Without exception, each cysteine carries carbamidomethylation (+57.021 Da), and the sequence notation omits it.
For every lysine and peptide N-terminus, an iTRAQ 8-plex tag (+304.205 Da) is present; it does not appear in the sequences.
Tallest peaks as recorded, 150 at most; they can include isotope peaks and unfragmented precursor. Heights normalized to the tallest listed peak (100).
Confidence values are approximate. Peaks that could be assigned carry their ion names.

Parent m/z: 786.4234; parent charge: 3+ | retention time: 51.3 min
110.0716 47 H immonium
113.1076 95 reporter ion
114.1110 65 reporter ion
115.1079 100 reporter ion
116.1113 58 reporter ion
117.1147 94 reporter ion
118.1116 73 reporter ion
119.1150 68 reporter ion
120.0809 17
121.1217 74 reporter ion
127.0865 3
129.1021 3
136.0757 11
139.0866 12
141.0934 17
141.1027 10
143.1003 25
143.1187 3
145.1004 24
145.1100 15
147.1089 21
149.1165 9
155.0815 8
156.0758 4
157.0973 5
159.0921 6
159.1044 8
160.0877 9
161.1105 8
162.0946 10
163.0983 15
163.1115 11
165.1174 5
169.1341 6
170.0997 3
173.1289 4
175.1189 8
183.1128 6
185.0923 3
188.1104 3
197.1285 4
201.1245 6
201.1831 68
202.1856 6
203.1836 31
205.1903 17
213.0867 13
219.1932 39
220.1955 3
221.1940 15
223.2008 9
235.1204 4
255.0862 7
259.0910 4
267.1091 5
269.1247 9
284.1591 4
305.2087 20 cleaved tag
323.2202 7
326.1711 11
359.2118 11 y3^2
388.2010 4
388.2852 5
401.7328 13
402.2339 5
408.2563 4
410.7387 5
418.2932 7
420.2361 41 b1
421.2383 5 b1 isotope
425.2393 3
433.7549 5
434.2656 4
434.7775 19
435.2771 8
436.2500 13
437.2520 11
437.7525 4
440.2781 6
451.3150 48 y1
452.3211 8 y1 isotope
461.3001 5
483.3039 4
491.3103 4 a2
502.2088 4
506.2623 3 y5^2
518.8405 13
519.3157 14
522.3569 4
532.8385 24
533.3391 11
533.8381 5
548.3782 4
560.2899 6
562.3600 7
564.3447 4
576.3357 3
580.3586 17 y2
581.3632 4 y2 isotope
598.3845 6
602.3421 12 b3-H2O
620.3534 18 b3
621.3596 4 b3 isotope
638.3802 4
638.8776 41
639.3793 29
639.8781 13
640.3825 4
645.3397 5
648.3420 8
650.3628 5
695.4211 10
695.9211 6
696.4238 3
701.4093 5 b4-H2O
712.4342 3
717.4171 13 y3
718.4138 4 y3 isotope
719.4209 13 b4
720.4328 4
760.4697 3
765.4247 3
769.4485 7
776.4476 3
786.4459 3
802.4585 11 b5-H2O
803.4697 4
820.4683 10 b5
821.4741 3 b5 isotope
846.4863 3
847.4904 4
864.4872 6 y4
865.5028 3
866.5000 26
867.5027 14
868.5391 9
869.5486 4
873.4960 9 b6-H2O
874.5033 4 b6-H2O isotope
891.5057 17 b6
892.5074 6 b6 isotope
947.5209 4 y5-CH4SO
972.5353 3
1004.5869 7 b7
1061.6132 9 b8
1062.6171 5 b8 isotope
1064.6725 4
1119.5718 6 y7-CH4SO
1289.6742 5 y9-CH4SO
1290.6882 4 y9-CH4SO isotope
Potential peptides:
1. DVTVTAIGIGDM[Oxidation]FHEK - 0.99
Monoisotopic mass: 2356.2558 Da; Precursor mass error: -3.2 ppm; Matched intensity: 50%; Backbone bonds with an ion: 12 of 15; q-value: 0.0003; Order taken from the database: V2-T3, I9-D11

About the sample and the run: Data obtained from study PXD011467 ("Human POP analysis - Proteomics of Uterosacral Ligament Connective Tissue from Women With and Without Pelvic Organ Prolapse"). Sample organism: Homo sapiens. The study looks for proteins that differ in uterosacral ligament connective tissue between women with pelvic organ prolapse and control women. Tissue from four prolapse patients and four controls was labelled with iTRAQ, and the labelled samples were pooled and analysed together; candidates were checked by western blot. Experimental condition: material: uterosacral ligament connective tissue. The peptides result from digestion with trypsin. Instrument = Q Exactive.